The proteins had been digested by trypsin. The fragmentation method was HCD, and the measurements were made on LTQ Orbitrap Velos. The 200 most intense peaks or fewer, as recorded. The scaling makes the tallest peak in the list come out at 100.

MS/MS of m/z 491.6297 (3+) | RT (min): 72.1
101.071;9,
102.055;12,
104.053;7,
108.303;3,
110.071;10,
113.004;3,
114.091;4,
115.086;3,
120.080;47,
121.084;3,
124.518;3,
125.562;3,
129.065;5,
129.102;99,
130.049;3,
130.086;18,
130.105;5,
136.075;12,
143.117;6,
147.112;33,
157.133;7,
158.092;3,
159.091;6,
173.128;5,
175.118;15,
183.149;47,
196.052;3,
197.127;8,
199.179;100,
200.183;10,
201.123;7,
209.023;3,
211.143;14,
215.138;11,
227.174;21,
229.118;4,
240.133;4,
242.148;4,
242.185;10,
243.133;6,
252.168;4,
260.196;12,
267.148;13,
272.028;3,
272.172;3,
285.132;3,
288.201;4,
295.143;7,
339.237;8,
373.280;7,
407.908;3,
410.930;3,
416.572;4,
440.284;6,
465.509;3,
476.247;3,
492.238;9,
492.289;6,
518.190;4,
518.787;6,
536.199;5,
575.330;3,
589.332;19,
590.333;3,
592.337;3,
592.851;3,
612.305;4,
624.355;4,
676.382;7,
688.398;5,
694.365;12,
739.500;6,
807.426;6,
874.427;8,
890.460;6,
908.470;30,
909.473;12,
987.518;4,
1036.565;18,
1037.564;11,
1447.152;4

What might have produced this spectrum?
LIPLKTMTSDILK
P(correct): 99%
Runners-up: -

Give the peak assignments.
mz,ion
147.112,y(1)
260.196,y(2)
373.280,y(3)
676.382,y(6)
807.426,y(7)
908.470,y(8)
1036.565,y(9)
518.787,y(9)++
227.174,b(2)
129.102,y(1)-H2O
130.086,y(1)-NH3
242.185,y(2)-H2O
890.460,y(8)-H2O
199.179,a(2)
339.237,internal-PLK
440.284,internal-PLKT
104.053,immonium M
130.105,y(1)-H2O M+1
200.183,a(2) M+1
909.473,y(8) M+1
1037.564,y(9) M+1

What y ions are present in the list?
y1, y2, y3, y6, y7, y8 and y9.

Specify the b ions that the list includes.
b2.